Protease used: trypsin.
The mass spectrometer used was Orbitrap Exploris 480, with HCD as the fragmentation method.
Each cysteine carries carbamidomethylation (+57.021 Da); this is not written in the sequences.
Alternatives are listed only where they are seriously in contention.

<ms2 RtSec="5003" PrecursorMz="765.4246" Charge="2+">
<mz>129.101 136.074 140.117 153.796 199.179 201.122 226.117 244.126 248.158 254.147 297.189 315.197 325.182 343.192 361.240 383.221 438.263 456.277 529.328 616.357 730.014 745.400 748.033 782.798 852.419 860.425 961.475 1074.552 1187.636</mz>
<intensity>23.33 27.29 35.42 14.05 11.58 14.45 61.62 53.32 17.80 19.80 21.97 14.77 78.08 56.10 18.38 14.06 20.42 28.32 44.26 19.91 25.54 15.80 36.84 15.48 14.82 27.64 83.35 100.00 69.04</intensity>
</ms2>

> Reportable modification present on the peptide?
The answer is no.

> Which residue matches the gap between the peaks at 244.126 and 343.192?
The gap comes to 99.066. The residue that fits is valine (V), residue mass 99.068.

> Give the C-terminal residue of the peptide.
Lysine, K.

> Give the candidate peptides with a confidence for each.
* AATVIITDESPALTK: high

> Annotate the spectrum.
[(1074.55, "y10"), (961.48, "y9"), (325.18, "b4-H2O"), (1187.64, "y11"), (226.12, "b3-H2O"), (343.19, "b4"), (244.13, "b3"), (529.33, "y5"), (456.28, "b5"), (860.43, "y8"), (129.10, "y1-H2O"), (438.26, "b5-H2O"), (616.36, "y6"), (361.24, "y3"), (248.16, "y2"), (745.40, "y7"), (315.20, "a4"), (201.12, "TV internal")]